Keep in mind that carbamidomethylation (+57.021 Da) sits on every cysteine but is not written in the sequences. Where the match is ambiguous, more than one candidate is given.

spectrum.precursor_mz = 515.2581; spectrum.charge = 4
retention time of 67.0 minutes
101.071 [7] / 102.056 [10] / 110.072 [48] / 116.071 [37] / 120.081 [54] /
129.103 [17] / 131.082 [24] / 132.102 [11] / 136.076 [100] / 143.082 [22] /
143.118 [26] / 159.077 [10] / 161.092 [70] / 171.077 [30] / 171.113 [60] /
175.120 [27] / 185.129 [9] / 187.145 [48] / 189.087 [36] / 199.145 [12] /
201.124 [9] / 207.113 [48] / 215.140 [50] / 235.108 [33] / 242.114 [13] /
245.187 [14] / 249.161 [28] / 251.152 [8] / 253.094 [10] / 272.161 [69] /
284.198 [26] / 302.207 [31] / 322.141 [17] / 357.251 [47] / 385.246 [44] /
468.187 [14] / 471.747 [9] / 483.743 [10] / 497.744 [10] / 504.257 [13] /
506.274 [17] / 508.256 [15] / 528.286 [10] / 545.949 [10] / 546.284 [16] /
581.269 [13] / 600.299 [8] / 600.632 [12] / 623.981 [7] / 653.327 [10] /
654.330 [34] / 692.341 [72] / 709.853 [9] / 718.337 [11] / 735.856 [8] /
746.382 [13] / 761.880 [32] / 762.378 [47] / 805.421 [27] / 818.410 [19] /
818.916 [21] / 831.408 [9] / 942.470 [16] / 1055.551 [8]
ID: TSAYISQHDLHIGEMTVR (firm, 99%)
Elemental formula: C88H140N26O29S
Theoretical neutral mass: 2057.0000 Da
Backbone bonds with an ion: 11 of 17
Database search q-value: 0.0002
Species: Marchantia polymorpha
Identified fragments: 101.071 -> Q immonium, 102.056 -> E immonium, 110.072 -> H immonium, 136.076 -> Y immonium, 161.092 -> a2+, 171.077 -> b2-H2O+, 175.120 -> y1+, 189.087 -> b2+, 242.114 -> b3-H2O+, 322.141 -> int SAY, 468.187 -> int SQHD, 471.747 -> y8++, 506.274 -> y4+, 508.256 -> y13+++, 528.286 -> y9++, 545.949 -> y14+++, 546.284 -> y14+++ isotope, 600.299 -> y15+++, 600.632 -> y15+++ isotope, 623.981 -> y16+++, 654.330 -> y11++, 692.341 -> y6+, 709.853 -> y12-NH3++, 761.880 -> y13++, 762.378 -> y13++ isotope, 805.421 -> y7+, 818.410 -> y14++, 818.916 -> y14++ isotope, 942.470 -> y8+, 1055.551 -> y9+

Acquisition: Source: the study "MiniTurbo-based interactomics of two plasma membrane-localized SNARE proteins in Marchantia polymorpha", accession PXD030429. Sample species: Marchantia polymorpha. Peptides were produced with trypsin as the protease. MS2 spectra: HCD, acquired on Q Exactive.